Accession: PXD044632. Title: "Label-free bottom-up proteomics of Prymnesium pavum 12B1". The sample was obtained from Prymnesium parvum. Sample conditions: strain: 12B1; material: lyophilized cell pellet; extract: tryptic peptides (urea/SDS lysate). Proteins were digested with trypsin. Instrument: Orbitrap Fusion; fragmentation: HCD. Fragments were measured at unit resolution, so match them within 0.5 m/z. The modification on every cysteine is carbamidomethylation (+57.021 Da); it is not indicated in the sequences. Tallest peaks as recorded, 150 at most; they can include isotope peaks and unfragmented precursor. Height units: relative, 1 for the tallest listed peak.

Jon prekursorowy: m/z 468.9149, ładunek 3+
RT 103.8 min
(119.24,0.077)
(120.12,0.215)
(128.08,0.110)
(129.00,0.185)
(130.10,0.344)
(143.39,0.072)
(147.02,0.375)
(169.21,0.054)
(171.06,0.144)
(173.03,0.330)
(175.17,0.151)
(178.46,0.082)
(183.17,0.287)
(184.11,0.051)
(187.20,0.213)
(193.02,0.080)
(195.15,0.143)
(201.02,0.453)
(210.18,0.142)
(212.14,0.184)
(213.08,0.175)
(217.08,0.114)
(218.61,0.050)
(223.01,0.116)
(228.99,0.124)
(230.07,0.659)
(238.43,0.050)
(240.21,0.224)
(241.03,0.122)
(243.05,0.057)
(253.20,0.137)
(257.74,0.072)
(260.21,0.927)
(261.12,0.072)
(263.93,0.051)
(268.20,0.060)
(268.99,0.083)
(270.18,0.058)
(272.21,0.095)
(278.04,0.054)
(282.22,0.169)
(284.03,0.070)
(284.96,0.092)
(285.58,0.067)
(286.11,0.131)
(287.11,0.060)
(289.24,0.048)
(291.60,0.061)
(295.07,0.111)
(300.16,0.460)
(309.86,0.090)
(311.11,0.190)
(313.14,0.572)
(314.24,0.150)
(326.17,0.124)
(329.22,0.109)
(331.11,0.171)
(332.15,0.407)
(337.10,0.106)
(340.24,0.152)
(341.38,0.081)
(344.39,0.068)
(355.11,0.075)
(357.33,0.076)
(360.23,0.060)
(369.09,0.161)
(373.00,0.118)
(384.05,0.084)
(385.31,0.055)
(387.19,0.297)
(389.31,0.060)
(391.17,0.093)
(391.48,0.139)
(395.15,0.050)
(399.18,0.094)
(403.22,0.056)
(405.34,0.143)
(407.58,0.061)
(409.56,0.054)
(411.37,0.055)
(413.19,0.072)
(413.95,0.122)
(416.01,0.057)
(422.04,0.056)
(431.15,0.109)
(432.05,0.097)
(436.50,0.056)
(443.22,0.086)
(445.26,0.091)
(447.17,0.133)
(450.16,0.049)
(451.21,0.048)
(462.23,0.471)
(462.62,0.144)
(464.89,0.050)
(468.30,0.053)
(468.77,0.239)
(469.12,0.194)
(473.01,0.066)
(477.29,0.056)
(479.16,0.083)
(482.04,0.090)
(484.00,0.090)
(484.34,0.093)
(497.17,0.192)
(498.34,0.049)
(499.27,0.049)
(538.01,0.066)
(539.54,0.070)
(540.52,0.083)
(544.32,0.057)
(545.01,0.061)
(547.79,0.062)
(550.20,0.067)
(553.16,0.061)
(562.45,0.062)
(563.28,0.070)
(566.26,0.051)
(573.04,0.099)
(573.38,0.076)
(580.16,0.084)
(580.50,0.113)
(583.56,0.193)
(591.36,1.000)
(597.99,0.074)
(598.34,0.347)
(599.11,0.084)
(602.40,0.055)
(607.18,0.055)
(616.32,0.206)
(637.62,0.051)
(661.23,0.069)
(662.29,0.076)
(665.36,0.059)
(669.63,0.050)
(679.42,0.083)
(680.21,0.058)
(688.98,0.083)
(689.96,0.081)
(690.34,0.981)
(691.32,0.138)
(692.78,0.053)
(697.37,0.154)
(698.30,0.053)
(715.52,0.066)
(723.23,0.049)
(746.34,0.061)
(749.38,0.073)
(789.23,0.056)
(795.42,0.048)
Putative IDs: {"TQTVGEVVEAMIK": "99%"}
Elemental formula: C60H105N15O21S; Theoretical neutral mass: 1403.7330 Da; Bond coverage: 9 of 12; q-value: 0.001; Taxon: Prymnesium parvum; Precursor neutral mass: 1403.723 Da; Order taken from the database: T1-Q2, V4-E6
Assignments: 147.02 -> y_1, 260.21 -> y_2, 391.17 -> y_3, 462.23 -> y_4, 591.36 -> y_5, 690.34 -> y_6, 230.07 -> b_2, 331.11 -> b_3, 616.32 -> b_6, 313.14 -> b_3-H2O, 691.32 -> y_6 isotope